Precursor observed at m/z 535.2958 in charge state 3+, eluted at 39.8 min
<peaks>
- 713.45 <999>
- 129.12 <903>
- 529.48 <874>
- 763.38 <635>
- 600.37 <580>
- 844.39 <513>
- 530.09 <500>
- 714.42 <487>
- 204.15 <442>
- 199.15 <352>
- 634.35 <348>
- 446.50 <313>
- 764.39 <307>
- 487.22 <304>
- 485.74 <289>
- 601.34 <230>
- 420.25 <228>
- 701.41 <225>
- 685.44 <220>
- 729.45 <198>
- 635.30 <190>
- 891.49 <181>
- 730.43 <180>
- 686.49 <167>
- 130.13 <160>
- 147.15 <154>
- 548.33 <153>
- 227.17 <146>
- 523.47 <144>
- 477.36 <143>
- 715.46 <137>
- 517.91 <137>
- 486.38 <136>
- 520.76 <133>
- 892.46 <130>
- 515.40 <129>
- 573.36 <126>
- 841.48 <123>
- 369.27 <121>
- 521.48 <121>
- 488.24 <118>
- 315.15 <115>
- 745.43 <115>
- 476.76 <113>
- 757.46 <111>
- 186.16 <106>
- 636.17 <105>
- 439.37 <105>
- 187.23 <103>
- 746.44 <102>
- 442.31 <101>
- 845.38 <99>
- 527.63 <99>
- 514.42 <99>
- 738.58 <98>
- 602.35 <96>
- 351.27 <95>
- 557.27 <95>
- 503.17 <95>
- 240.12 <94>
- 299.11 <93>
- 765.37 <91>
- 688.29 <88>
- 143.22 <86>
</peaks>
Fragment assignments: y1+ (147.15); y2+ (204.15); y4+ (420.25); y6+ (634.35); y7+ (763.38); y8+ (891.49); y8++ (446.50); b4+ (487.22); b5+ (600.37); b6+ (713.45); b7+ (841.48); b8++ (485.74); b13++ (729.45); y2-H2O+ (186.16); y3-H2O+ (315.15); b2-NH3+ (240.12); a6+ (685.44); y1-H2O+ or b2++ (129.12); precursor-H2O+++ (529.48); b4+ isotope (488.24); b5+ isotope (601.34); y6+ isotope (635.30); b6+ isotope (714.42); y7+ isotope (764.39); y8+ isotope (892.46)
Candidate: (+43.01)-GRTELLKETISEGK (long shot)

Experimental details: The sample originates from Mus musculus. Cleavage enzyme: trypsin. Mass spectrometer: Orbitrap Fusion ETD. Fragmentation method: HCD. Low-resolution MS/MS; allow 0.5 m/z on fragment masses.